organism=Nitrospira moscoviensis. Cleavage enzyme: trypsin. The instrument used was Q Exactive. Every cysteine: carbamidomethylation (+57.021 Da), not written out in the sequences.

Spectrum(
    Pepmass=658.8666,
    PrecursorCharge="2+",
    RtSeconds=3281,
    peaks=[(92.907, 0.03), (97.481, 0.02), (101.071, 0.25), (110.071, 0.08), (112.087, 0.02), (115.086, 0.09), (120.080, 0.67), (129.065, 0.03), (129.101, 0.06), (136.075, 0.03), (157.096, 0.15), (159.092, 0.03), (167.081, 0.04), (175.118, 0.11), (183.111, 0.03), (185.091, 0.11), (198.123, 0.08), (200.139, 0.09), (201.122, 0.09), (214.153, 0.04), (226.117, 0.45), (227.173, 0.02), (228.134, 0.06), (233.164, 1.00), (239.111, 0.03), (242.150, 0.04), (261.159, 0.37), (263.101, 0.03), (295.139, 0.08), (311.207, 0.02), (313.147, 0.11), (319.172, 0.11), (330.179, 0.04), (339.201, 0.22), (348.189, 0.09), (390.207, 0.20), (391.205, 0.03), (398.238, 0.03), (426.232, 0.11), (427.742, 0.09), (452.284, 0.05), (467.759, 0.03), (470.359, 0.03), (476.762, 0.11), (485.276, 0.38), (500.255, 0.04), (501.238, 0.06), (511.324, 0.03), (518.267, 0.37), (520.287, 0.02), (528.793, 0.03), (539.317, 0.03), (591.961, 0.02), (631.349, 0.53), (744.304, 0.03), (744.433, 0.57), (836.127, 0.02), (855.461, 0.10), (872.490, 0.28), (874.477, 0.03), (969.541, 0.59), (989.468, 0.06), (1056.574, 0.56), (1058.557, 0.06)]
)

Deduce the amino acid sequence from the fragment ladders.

The precursor at m/z 658.8666 with charge 2+ has a neutral mass of 1315.719 Da.

y ladder from the C-terminus, baseline water + proton = 19.018:
y1 175.118: +156.100 = R
y3 319.172: +144.054 = possibly G + S (order not shown)
y4 390.207: +71.035 = A
y5 518.267: +128.060 = Q
y6 631.349: +113.082 = L/I
y7 744.433: +113.084 = L/I
y8 872.490: +128.057 = Q
y9 969.541: +97.051 = P
y10 1056.574: +87.033 = S
What is left from the last y ion to MH+: 260.15 = possibly F + L/I (order not shown)

b series, N-terminal end first, starting from the mass of a proton (1.007):
b2 261.159: +260.152 = possibly F + L/I (order not shown)
b3 348.189: +87.030 = S

Result: [260.152 Da]SPQLLQA[144.054 Da]R, incomplete where a mass is shown. Any L could be I.

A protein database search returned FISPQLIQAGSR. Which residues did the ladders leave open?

FI accounts for the 260.152 gap (calc. 260.152).
GS accounts for the 144.054 gap (calc. 144.053).
The peptide's calculated mass is 1315.725 Da.

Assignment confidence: 99%
Annotated peaks:
Q immonium	101.071
R-NH3 immonium	112.087
F immonium	120.080
internal AG	129.065
internal SP-CO	157.096
internal SP-H2O	167.081
y1	175.118
internal IS-H2O	183.111
internal SP	185.091
internal PQ-CO	198.123
internal IS	201.122
internal QL-CO	214.153
internal PQ	226.117
internal LI	227.173
a2	233.164
internal QL	242.150
b2	261.159
internal SPQ-H2O	295.139
internal SPQ	313.147
y3	319.172
b3-H2O	330.179
internal PQL	339.201
b3	348.189
y4	390.207
internal ISPQ	426.232
y8-H2O^2+	427.742
internal PQLI	452.284
y9-NH3^2+	476.762
y9^2+	485.276
y5-H2O	500.255
y5-NH3	501.238
y5	518.267
y10^2+	528.793
y6	631.349
y7	744.433
y8-NH3	855.461
y8	872.490
y9	969.541
y10	1056.574